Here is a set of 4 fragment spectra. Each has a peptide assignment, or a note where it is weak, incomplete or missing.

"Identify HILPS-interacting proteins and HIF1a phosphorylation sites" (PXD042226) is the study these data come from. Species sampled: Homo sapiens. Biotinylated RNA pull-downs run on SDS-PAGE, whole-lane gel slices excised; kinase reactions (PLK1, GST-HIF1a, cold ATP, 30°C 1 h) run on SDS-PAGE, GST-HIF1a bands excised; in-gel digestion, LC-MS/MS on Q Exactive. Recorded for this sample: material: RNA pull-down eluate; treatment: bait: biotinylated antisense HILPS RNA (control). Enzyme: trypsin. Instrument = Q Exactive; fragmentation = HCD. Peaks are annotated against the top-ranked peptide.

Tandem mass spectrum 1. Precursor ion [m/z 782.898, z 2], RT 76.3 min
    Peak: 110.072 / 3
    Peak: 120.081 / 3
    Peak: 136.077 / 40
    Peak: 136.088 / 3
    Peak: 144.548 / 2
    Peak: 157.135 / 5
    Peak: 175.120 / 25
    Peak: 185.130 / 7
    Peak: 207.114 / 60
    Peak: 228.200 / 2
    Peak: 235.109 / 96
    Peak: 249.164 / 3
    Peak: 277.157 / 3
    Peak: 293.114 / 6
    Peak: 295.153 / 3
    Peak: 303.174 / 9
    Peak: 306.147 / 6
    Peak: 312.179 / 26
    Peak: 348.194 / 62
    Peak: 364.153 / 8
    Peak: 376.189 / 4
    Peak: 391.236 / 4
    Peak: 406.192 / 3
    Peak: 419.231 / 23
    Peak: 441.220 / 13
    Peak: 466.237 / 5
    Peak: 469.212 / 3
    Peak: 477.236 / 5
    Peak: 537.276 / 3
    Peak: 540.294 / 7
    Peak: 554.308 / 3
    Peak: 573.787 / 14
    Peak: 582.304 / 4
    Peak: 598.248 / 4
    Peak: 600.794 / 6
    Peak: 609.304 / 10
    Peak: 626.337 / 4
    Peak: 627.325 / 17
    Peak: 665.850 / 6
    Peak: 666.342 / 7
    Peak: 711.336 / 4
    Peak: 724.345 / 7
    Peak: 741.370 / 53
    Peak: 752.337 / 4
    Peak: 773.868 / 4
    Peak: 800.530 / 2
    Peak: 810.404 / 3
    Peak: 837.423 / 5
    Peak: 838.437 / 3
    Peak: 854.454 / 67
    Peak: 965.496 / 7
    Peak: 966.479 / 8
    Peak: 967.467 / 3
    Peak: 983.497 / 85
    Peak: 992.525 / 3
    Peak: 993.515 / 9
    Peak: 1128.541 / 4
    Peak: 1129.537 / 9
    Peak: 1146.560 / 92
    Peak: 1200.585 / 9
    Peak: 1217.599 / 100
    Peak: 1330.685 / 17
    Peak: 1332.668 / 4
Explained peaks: {"175.120": "y1 +R", "312.179": "y2 +H", "441.220": "y3 +Q[Deamidated]", "540.294": "y4 +V", "627.325": "y5 +S", "741.370": "y6 +N", "854.454": "y7 +L", "983.497": "y8 +E", "1146.560": "y9 +Y", "573.787": "y9^2", "1217.599": "y10 +A", "609.304": "y10^2", "1330.685": "y11 +I", "665.850": "y11^2", "235.109": "b2 +AY", "348.194": "b3 +I", "419.231": "b4 +A", "711.336": "b6 +YE", "295.153": "y2-NH3", "724.345": "y6-NH3", "837.423": "y7-NH3", "965.496": "y8-H2O", "966.479": "y8-NH3", "1128.541": "y9-H2O", "1129.537": "y9-NH3", "600.794": "y10-NH3^2", "207.114": "a2", "391.236": "a4", "157.135": "int. IA-CO", "185.130": "int. IA", "249.164": "int. YI-CO", "277.157": "int. YI", "293.114": "int. YE", "364.153": "int. AYE", "477.236": "int. IAYE", "110.072": "immonium H", "136.077": "immonium Y"}
Call: AYIAYELNSVQ[Deamidated]HR, probability 99%

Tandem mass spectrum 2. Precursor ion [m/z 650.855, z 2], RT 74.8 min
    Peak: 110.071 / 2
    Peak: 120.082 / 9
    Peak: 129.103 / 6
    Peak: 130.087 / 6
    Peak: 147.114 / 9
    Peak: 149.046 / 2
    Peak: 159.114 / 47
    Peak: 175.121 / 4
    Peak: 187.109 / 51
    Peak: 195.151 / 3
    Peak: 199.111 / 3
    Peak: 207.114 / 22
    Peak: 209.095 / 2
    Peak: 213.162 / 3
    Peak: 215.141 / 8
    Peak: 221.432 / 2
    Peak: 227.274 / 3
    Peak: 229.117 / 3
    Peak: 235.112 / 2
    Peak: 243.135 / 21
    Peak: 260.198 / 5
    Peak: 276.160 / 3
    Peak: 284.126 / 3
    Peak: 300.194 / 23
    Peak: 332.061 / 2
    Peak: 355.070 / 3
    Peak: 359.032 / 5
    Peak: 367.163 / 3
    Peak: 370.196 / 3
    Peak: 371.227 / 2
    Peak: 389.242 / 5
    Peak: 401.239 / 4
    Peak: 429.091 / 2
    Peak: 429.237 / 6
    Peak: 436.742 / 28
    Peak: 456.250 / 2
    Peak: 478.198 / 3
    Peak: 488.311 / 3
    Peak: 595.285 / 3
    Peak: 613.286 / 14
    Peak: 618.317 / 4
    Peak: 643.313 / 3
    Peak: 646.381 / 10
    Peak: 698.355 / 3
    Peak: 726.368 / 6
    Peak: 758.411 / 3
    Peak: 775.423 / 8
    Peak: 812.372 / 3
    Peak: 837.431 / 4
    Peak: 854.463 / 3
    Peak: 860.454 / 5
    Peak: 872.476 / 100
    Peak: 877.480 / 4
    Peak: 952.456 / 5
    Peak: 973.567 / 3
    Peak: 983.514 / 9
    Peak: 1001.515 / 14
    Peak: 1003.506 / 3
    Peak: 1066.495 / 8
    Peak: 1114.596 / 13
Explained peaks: {"147.114": "y1 +K", "260.198": "y2 +I", "389.242": "y3 +E", "488.311": "y4 +V", "646.381": "y6 +GT", "775.423": "y7 +E", "872.476": "y8 +P", "436.742": "y8^2", "1001.515": "y9 +E", "1114.596": "y10 +L", "187.109": "b2 +SV", "300.194": "b3 +L", "429.237": "b4 +E", "129.103": "y1-H2O", "130.087": "y1-NH3", "371.227": "y3-H2O", "854.463": "y8-H2O", "983.514": "y9-H2O", "159.114": "a2", "401.239": "a4", "213.162": "int. VL", "215.141": "int. LE-CO", "229.117": "int. VE", "243.135": "int. LE", "284.126": "int. PEG", "613.286": "int. PEGTVE"}
Call: SVLEPEGTVEIK, probability 99%

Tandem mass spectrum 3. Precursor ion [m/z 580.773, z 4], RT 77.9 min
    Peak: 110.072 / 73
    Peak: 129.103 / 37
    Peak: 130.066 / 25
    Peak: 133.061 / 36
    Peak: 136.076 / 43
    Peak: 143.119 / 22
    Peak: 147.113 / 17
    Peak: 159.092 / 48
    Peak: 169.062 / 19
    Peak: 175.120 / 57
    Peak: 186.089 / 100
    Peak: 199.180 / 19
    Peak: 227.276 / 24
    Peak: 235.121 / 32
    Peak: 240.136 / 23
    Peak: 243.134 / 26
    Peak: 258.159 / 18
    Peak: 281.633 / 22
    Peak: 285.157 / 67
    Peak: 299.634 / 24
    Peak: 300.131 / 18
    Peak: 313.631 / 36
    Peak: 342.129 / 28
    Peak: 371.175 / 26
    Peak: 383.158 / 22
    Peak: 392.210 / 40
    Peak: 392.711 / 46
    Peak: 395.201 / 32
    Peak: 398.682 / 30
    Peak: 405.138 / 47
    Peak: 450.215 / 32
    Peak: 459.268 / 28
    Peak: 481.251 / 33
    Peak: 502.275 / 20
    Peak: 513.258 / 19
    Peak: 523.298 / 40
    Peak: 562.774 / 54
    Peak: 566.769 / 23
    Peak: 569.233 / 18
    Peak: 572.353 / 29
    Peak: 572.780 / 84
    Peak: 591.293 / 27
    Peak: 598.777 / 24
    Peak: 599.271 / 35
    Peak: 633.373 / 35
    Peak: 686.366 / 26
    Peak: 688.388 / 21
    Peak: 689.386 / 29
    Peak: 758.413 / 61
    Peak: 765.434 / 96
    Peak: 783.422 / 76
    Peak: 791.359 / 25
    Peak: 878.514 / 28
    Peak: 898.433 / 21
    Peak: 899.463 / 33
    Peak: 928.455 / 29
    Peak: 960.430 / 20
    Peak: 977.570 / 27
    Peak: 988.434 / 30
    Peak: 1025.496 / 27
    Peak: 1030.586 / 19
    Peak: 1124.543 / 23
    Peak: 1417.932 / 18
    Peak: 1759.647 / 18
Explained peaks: {"175.120": "y1 +R", "395.201": "y3 +GY", "523.298": "y4 +K", "686.366": "y5 +Y", "783.422": "y6 +P", "392.210": "y6^2", "898.433": "y7 +D", "1124.543": "y9 +PE", "562.774": "y9^2", "342.129": "b2 +H[Carbamidomethyl]M[Oxidation]", "313.631": "b4^2 +FH", "398.682": "b6^2 +VA", "598.777": "b9^2 +WVD", "110.072": "immonium H", "136.076": "immonium Y", "159.092": "immonium W"}
Call: H[Carbamidomethyl]M[Oxidation]FHVAWVDPEDPYKGYR, probability 50% or [Carbamidomethyl]-HM[Oxidation]FHVAWVDPEDPYKGYR, probability 25% or HM[Oxidation]FH[Carbamidomethyl]VAWVDPEDPYKGYR, probability 10% or another sequence or form, probability 15%

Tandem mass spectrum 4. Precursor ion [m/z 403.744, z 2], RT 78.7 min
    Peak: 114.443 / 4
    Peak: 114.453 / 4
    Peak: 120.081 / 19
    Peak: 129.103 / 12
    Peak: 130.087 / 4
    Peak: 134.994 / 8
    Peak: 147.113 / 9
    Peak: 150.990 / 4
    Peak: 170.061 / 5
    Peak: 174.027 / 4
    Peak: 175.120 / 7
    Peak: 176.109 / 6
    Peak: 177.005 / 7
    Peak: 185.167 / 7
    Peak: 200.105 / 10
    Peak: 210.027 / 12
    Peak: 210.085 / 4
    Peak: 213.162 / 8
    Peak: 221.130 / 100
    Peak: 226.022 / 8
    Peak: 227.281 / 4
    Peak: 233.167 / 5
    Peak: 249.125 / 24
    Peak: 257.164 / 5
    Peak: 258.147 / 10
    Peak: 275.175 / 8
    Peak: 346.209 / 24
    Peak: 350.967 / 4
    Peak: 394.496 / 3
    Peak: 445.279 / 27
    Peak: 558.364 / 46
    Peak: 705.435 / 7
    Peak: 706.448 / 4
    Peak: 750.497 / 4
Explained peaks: {"147.113": "y1 +K", "275.175": "y2 +Q", "346.209": "y3 +A", "445.279": "y4 +V", "558.364": "y5 +L", "705.435": "y6 +F", "249.125": "b2 +TF", "129.103": "y1-H2O", "130.087": "y1-NH3", "257.164": "y2-H2O", "258.147": "y2-NH3", "221.130": "a2", "185.167": "int. LV-CO", "200.105": "int. AQ", "213.162": "int. LV", "120.081": "immonium F"}
Call: TFLVAQK, probability 99%